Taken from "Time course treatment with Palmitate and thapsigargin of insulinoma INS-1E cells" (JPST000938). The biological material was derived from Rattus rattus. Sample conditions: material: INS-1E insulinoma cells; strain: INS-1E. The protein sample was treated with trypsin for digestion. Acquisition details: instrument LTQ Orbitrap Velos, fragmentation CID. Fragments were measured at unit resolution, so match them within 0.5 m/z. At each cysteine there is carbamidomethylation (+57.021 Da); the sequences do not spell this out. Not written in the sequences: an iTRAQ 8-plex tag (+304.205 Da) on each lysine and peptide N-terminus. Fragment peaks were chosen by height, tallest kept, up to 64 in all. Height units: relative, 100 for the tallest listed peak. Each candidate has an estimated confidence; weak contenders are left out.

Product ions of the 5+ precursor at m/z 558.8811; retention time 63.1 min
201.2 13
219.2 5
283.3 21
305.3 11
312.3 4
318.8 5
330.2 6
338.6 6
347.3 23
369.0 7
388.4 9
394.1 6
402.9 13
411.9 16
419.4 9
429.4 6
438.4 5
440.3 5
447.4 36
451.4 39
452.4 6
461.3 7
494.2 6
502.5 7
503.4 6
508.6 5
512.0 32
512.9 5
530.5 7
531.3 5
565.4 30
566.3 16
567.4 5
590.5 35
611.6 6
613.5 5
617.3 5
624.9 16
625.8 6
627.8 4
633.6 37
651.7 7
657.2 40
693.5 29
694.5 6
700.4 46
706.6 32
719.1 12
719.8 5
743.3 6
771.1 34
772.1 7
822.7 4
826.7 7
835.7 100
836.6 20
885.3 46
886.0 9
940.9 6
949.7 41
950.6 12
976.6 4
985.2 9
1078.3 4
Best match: NFFTRYDYEEVEAEGANK [near certain]
Chemical formula: C111[13C]14H184N30[15N]2O40; Mass error: -2.4 ppm; Intensity explained: 55%; Cleavages seen: 12 of 17; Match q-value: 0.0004; Neutral mass: 2789.369 Da; Order not shown by the fragments: F2-D7
Ions assigned: 283.3 -> y2²⁺, 318.8 -> y3²⁺, 347.3 -> y4²⁺, 411.9 -> y5²⁺, 419.4 -> b1, 447.4 -> y6²⁺, 451.4 -> y1, 452.4 -> y1 13C, 512.0 -> y7²⁺, 565.4 -> y2, 624.9 -> b7²⁺, 693.5 -> y4, 694.5 -> y4 13C, 706.6 -> b8²⁺, 771.1 -> b9²⁺, 822.7 -> y5, 835.7 -> b10²⁺, 885.3 -> b11²⁺, 949.7 -> b12²⁺, 985.2 -> b13²⁺, 1078.3 -> b15²⁺